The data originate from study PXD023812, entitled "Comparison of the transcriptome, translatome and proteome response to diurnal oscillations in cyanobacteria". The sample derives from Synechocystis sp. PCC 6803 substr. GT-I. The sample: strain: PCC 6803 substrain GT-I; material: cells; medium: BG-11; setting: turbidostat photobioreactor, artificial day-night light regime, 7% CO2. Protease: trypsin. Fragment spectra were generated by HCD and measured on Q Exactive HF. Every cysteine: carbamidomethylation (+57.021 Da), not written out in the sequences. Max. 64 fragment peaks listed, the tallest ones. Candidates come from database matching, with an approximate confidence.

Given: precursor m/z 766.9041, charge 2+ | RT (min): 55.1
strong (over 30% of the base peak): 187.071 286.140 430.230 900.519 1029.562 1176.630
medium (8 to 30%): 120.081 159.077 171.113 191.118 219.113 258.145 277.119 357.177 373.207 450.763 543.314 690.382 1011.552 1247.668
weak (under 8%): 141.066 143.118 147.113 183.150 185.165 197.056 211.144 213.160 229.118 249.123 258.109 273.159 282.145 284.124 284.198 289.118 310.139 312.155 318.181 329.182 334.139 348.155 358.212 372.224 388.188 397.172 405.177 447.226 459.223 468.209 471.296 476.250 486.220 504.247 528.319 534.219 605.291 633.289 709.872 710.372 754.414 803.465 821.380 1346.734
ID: GEVAFEPIFIGPEK, secure
Mods: none | Explained intensity: 86% | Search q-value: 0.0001 | Protein match: Sll0623 protein (sll0623, P74577) | Taxon: Synechocystis sp.
What each peak is:
mz,ion
147.113,y1+
373.207,y3+
430.230,y4+
543.314,y5+
690.382,y6+
803.465,y7+
900.519,y8+
450.763,y8++
1029.562,y9+
1176.630,y10+
1247.668,y11+
1346.734,y12+
187.071,b2+
286.140,b3+
357.177,b4+
504.247,b5+
633.289,b6+
1011.552,y9-H2O+
159.077,a2+
258.145,a3+
329.182,a4+
476.250,a5+
605.291,a6+
143.118,internal VA-CO
171.113,internal VA
183.150,internal PI-CO
191.118,internal AF-CO
211.144,internal PI
219.113,internal AF
229.118,internal EV
249.123,internal FE-CO
277.119,internal FE
284.124,internal GPE
318.181,internal VAF
348.155,internal AFE
358.212,internal PIF
447.226,internal EVAF
471.296,internal PIFI
528.319,internal PIFIG
120.081,immonium F